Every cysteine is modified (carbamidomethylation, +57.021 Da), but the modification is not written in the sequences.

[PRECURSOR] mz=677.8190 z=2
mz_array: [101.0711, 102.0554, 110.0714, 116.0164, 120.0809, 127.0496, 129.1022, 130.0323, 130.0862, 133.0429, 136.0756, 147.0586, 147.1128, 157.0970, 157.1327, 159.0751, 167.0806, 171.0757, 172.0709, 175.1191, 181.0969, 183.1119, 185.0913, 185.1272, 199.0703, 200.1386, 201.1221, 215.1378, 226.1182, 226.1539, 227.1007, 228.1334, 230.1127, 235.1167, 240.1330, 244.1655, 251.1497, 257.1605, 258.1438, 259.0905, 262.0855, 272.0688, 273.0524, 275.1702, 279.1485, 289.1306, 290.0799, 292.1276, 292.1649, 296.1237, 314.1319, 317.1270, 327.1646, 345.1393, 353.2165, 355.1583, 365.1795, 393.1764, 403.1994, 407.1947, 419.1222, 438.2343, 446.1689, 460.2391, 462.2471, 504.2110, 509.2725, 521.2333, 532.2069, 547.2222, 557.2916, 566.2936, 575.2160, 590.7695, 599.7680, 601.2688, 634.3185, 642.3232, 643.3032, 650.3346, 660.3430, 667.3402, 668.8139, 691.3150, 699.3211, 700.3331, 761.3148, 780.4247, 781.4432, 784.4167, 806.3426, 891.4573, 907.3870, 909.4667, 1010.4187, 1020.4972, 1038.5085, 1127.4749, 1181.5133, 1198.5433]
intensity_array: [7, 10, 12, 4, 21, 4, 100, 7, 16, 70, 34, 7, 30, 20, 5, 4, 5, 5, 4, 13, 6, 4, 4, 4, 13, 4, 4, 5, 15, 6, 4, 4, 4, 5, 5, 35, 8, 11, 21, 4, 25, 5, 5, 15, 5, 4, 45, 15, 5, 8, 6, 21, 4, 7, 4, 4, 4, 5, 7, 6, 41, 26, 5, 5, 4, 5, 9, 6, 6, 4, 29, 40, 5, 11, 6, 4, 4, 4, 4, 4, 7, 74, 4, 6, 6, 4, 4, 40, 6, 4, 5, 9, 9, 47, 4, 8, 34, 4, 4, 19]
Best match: GVCEEITGAYQK - firm
Chemical formula: C57H91N15O21S | Theoretical neutral mass: 1353.6235 Da | Intensity explained: 68% | Bond coverage: 10 of 11 | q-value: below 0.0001 | Taxon: Mus musculus
Marked peaks: y1 +K (147.1128) | y2 +Q (275.1702) | y3 +Y (438.2343) | y4 +A (509.2725) | y5 +G (566.2936) | y6 +T (667.3402) | y7 +I (780.4247) | y8 +E (909.4667) | y9 +E (1038.5085) | y10 +C (1198.5433) | y10 2+ (599.7680) | b2 +GV (157.0970) | b3 +C (317.1270) | b4 +E (446.1689) | b5 +E (575.2160) | y1-NH3 (130.0862) | y2-H2O (257.1605) | y2-NH3 (258.1438) | y8-H2O (891.4573) | y9-H2O (1020.4972) | y10-NH3 (1181.5133) | y10-H2O 2+ (590.7695) | a2 (129.1022) | a3 (289.1306) | prec-H2O 2+ (668.8139) | internal TG (159.0751) | internal IT (215.1378) | internal TGA (230.1127) | internal EE (259.0905) | internal CE-CO (262.0855) | internal CE-H2O (272.0688) | internal CE (290.0799) | internal YQ (292.1276) | internal TGAY (393.1764) | internal CEE (419.1222) | internal CEEI (532.2069) | immonium Q (101.0711) | immonium E (102.0554) | immonium C(cam) (133.0429) | immonium Y (136.0756)

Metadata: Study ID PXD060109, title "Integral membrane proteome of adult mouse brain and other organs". Origin (species): Mus musculus. Sample conditions: genotype: wild type; material: kidney; extract: integral membrane fraction (carbonate-extracted); time: adult. Cleavage enzyme: trypsin.